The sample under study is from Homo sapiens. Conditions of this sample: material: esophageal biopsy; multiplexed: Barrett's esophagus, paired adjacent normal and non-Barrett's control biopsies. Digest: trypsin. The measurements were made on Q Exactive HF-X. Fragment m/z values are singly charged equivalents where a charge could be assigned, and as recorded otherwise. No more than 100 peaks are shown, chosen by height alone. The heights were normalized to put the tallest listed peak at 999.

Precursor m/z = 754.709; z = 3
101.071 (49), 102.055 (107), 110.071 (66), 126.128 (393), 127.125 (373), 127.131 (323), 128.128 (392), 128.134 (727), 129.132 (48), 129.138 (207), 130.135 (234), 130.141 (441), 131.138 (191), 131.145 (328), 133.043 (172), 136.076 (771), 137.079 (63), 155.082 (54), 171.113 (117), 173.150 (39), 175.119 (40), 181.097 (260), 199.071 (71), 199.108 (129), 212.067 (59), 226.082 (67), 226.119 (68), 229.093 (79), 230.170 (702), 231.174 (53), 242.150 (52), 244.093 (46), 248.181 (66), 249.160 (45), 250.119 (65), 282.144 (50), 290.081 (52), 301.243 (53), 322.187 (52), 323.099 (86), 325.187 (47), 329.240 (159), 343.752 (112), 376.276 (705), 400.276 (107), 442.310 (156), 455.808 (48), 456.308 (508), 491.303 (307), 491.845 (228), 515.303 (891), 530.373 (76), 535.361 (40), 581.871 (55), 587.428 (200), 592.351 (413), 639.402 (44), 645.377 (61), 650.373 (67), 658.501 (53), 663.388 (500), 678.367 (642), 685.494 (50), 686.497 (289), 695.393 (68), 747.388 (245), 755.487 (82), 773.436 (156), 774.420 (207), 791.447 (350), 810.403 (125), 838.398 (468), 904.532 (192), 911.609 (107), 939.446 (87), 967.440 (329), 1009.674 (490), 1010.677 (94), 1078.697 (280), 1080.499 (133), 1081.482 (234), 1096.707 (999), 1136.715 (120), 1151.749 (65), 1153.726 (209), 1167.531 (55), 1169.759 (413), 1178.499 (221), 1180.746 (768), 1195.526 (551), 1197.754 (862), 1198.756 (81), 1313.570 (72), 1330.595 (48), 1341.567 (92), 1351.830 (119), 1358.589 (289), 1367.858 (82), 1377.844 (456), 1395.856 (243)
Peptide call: (+229.16)-VADYC(+57.02)ENNYIQATDK(+229.16)
Confidence in the match: 0.99
Also possible: none
PTMs: a TMT 6/10/11-plex tag on the N-terminus, carbamidomethylation on C5 and a TMT 6/10/11-plex tag on K15 | Share of listed intensity explained: 59% | Cleavages seen: 14 of 14 | Protein: Abl interactor 1 (ABI1, Q8IZP0) | Species: Homo sapiens | Order taken from the database: none
Labelled peaks: 515.303 [b3+] | 136.076 [Imm-Y] | 128.134 [tag reporter] | 376.276 [y1+] | 230.170 [tag ion] | 678.367 [b4+] | 1195.526 [b8+] | 663.388 [y4+] | 838.398 [b5+] | 130.141 [tag reporter] | 592.351 [y3+] | 126.128 [tag reporter] | 128.128 [tag reporter] | 127.125 [tag reporter] | 791.447 [y5+] | 967.440 [b6+] | 131.145 [tag reporter] | 127.131 [tag reporter] | 491.303 [y2+] | 1358.589 [b9+] | 1081.482 [b7+] | 130.135 [tag reporter] | 1178.499 [b8-NH3+] | 774.420 [y5-NH3+] | 129.138 [tag reporter] | 904.532 [y6+] | 131.138 [tag reporter] | 133.043 [Imm-C(cam)] | 329.240 [b1+] | 773.436 [y5-H2O+] | 810.403 [a5+] | 400.276 [b2+] | 102.055 [Imm-E] | 1341.567 [b9-NH3+] | 939.446 [a6+] | 229.093 [internal-NN] | 650.373 [a4+] | 226.082 [internal-EN-H2O] | 137.079 [Imm-Y 13C] | 645.377 [y4-H2O+] | 1167.531 [a8+] | 231.174 [tag ion 13C] | 301.243 [a1+] | 242.150 [internal-IQ] | 290.081 [internal-C(+57.02)E] | 101.071 [Imm-Q] | 129.132 [tag reporter] | 1330.595 [a9+] | 244.093 [internal-EN]